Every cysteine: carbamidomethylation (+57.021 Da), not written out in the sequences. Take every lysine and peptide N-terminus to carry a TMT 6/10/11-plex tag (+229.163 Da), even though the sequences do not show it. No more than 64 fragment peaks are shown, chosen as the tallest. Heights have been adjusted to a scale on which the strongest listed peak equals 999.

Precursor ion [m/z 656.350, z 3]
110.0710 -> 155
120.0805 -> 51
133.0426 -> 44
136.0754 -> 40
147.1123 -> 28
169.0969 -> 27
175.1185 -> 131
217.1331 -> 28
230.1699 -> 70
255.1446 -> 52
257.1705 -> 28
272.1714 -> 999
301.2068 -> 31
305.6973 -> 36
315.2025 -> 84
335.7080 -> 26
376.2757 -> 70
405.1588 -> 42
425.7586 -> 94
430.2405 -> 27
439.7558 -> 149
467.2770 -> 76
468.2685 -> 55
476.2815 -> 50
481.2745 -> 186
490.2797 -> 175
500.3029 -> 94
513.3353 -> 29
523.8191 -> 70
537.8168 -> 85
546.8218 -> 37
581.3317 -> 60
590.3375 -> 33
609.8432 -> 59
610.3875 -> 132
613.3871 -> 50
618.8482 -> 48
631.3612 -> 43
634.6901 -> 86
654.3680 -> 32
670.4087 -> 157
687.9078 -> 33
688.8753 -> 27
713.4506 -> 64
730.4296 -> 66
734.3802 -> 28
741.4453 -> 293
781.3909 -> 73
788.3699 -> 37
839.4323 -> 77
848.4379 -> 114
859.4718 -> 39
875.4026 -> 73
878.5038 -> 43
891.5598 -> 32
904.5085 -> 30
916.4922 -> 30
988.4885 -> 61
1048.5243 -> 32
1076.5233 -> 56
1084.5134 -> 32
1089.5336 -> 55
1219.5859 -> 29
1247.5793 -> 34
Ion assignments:
110.0710	imm(H)
133.0426	imm(C(cam))
175.1185	y1
230.1699	whole tag
255.1446	y2-17
272.1714	y2
301.2068	b1
439.7558	b7^2
481.2745	b8-18^2
490.2797	b8^2
500.3029	b3
537.8168	b9-18^2
546.8218	b9^2
581.3317	b10-18^2
590.3375	b10^2
609.8432	b11-18^2
613.3871	b4
618.8482	b11^2
654.3680	b12^2
670.4087	b5
713.4506	a6
734.3802	b13^2
741.4453	b6
788.3699	y7
839.4323	b15-18^2
848.4379	b15^2
875.4026	y8
878.5038	b7
988.4885	y9
1089.5336	y10
Best candidate: AAQIGAHTLSGACLDPR
Probability correct: 99%
Calculated monoisotopic mass: 1966.0257 Da | Explained intensity: 68% | Bonds covered: 14 of 16 | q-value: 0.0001 | Taxon: Felis catus | Observed mass: 1966.028 Da | Order taken from the database: A2-Q3, L14-D15

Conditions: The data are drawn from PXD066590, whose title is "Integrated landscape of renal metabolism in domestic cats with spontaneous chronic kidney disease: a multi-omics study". The material is from Felis catus. Conditions of this sample: material: kidney medulla. enzyme=trypsin. These spectra were measured on Orbitrap Fusion Lumos.